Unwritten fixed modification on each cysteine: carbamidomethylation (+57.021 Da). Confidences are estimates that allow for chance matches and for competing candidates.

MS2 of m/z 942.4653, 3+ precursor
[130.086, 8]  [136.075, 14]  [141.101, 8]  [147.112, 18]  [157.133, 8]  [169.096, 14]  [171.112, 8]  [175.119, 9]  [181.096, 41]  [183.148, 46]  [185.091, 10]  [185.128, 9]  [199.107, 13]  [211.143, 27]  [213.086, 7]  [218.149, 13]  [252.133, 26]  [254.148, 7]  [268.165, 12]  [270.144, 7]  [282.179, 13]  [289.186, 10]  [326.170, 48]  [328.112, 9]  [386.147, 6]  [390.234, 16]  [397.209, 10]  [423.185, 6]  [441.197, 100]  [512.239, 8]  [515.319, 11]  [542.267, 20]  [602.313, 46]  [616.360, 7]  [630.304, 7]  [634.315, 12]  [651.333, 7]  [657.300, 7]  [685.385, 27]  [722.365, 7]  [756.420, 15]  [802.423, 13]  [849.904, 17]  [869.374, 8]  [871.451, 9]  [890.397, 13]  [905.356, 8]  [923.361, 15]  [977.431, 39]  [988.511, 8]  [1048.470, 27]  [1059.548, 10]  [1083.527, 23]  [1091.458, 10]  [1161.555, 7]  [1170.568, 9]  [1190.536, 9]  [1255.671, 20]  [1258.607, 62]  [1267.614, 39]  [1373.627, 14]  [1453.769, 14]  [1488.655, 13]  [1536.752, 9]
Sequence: YATGNDTEAPAVVPTAPSPDDAPEVAAAK, probability 0.90
Elemental formula: C122H189N31O46 | Calculated monoisotopic mass: 2824.3403 Da | Explained intensity: 35% | Bond coverage: 13 of 28 | Organism: Phaeodactylum tricornutum | Residues the ladder does not order: Y1-A9, P10-A11, P14-A16, P19-D20, P23-A26
Interpreted peaks: 326.170 [int. PEV]; 1267.614 [y13]; 685.385 [y7]; 252.133 [int. PTA-H2O]; 1083.527 [y11]; 542.267 [y11++]; 147.112 [y1]; 923.361 [b9]; 756.420 [y8]; 136.075 [immonium Y]; 218.149 [y2]; 268.165 [int. PAV]; 634.315 [y13++]; 397.209 [int. APEV]; 1091.458 [b11]; 289.186 [y3]; 1190.536 [b12]; 1536.752 [y16]; 871.451 [y9]; 1170.568 [y12]; 328.112 [int. PDD]; 130.086 [y1-NH3]; 905.356 [b9-H2O]; 270.144 [int. PTA]

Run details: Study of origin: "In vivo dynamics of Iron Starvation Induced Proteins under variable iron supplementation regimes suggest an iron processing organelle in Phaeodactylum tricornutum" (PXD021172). The sample was sourced from Phaeodactylum tricornutum. Sample details: material: cells. The proteins had been digested by trypsin. Spectra were acquired on Q Exactive Plus.